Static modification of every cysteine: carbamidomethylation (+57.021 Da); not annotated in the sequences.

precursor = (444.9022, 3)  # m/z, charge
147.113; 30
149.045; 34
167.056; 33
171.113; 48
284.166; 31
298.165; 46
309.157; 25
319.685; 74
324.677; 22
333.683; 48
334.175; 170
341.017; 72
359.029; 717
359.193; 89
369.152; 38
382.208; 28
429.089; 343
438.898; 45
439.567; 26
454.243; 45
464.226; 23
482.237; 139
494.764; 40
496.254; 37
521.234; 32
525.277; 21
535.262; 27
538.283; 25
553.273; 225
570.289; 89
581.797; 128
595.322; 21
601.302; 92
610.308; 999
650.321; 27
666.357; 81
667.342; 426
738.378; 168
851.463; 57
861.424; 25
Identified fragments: 147.113 is y1 +K, 359.193 is y3 +PD, 570.289 is y5 +PN, 667.342 is y6 +P, 334.175 is y6^2, 738.378 is y7 +A, 851.463 is y8 +L, 494.764 is y9^2 +H, 538.283 is y10^2 +S, 581.797 is y11^2 +S, 610.308 is y12^2 +G, 171.113 is b2 +IG, 482.237 is b5 +SSH, 595.322 is b6 +L, 298.165 is b6^2, 666.357 is b7 +A, 333.683 is b7^2, 382.208 is b8^2 +P, 650.321 is y6-17, 601.302 is y12-18^2, 464.226 is b5-18, 324.677 is b7-18^2, 454.243 is a5, 438.898 is p-18^3, 309.157 is int. PPN, 369.152 is int. GSSH, 521.234 is int. PPNPD
Proposed peptide: IGSSHLAPPNPDK (99%)
Modifications: none | Backbone bonds with an ion: 10 of 12 | Organism: Homo sapiens | Neutral mass: 1331.685 Da

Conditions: The sample was taken from Homo sapiens. Fragmentation: HCD.